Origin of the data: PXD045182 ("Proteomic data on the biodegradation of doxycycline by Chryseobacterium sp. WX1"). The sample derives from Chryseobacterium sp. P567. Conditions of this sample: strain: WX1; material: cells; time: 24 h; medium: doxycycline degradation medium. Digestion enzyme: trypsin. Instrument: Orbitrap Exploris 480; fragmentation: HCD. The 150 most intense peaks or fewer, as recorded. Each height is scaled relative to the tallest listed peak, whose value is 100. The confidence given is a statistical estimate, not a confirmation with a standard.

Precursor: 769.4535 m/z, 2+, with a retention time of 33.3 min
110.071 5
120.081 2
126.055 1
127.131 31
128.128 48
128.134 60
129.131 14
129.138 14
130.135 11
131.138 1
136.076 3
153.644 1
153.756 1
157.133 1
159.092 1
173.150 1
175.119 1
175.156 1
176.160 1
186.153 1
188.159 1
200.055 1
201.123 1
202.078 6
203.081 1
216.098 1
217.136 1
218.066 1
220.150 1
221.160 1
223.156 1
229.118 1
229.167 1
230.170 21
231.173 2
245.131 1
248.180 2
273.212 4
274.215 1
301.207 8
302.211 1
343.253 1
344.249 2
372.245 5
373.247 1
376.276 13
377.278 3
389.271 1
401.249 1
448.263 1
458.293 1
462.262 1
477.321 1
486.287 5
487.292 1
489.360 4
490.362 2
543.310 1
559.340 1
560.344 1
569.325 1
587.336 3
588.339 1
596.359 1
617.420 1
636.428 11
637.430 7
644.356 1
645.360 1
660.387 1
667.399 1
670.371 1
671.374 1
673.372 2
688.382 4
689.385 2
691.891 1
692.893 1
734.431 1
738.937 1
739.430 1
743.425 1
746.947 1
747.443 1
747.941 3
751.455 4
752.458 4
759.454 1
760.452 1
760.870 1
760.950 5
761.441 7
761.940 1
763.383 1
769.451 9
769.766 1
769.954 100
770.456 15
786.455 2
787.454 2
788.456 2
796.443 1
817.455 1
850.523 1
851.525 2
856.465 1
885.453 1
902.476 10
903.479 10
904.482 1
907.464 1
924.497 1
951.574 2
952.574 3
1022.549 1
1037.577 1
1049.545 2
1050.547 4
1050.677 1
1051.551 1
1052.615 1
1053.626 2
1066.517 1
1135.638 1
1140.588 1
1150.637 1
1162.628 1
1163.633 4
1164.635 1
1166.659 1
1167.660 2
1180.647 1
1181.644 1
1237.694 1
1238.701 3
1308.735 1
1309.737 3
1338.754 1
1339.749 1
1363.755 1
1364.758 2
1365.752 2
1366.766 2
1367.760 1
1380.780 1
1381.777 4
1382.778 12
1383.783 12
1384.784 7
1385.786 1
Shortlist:
1. (+229.16)-AANTTVDFLK(+229.16) (prob. 99%)
Formula: C64[13C]8H118N14[15N]2O20
Calculated monoisotopic mass: 1536.8917 Da
Backbone bonds with an ion: 9 of 9
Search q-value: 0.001
Residues whose order the peaks leave open: none
Peak annotations: imm F = 120.081, reporter = 127.131, reporter = 128.128, reporter = 128.134, reporter = 129.131, reporter = 129.138, reporter = 130.135, reporter = 131.138, TV internal = 201.123, NT internal = 216.098, cleaved tag = 230.170, cleaved tag M+1 = 231.173, a1 = 273.212, a1 M+1 = 274.215, b1 = 301.207, b1 M+1 = 302.211, a2 = 344.249, b2 = 372.245, b2 M+1 = 373.247, y1 = 376.276, y1 M+1 = 377.278, a3 = 458.293, b3 = 486.287, b3 M+1 = 487.292, y2 = 489.360, y2 M+1 = 490.362, a4 = 559.340, a4 M+1 = 560.344, b4-H2O = 569.325, b4 = 587.336, b4 M+1 = 588.339, y3 = 636.428, y3 M+1 = 637.430, a5 = 660.387, b5-H2O = 670.371, b5-H2O M+1 = 671.374, b5 = 688.382, b5 M+1 = 689.385, y4-NH3 = 734.431, y4 = 751.455, a6 = 759.454, prec-H2O 2+ = 760.452, prec 2+ = 769.451, b6 = 787.454, b6 M+1 = 788.456, y5 = 850.523, b7-NH3 = 885.453, b7 = 902.476, b7 M+1 = 903.479, b7 M+2 = 904.482, y6 = 951.574, b8 = 1049.545, y7 = 1052.615, b9 = 1162.628, y8 = 1166.659, y9 = 1237.694